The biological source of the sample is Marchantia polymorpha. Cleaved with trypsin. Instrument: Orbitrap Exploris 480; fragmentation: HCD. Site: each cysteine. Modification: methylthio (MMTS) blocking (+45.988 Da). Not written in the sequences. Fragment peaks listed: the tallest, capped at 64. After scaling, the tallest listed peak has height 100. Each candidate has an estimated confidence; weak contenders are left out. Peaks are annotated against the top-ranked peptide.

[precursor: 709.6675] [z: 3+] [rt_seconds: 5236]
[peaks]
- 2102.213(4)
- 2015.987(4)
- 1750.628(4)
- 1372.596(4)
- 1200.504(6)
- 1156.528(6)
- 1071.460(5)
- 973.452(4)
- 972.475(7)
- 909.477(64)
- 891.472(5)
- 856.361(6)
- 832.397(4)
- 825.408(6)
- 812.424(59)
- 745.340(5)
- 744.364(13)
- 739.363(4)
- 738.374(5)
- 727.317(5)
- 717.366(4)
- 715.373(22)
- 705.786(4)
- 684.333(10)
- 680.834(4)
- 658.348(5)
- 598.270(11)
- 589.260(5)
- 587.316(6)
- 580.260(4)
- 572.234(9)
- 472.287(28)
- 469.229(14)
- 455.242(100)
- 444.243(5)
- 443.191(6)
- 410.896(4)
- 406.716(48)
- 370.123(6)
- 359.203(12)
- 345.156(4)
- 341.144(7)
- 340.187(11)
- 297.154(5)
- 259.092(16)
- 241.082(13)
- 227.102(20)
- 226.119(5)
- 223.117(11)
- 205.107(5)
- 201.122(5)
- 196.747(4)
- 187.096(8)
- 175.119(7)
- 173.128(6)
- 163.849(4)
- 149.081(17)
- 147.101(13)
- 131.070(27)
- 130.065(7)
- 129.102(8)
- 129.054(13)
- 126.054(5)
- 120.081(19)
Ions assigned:
y1 +R: 175.119
y3 +PS: 359.203
y4 +L: 472.287
y5 +D: 587.316
y6 +A: 658.348
y7 +G: 715.373
y8 +P: 812.424
y8++: 406.716
y9 +P: 909.477
y9++: 455.242
b5: 589.260
y9-H2O: 891.472
b3-H2O: 345.156
b4-NH3: 443.191
b5-NH3: 572.234
b6-H2O: 684.333
b9-H2O: 1071.460
b10-H2O: 1200.504
int PGA: 226.119
int PE: 227.102
int EE-H2O: 241.082
int EE: 259.092
int PEL: 340.187
int PGAD: 341.144
int PELE: 469.229
int PELEE: 598.270
int PELEEE: 727.317
imm. F: 120.081
Peptide candidates:
1. QSFPELEEEEPPGADLPSR [secure]
Modified residues: none | Calculated monoisotopic mass: 2125.9804 Da | Intensity explained: 68% | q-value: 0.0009 | Source protein: RNA helicase (AXG93_4735s1010, A0A176WQ92) | Organism: Marchantia polymorpha | Order not shown by the fragments: Q1-E5, L6-E10, P17-S18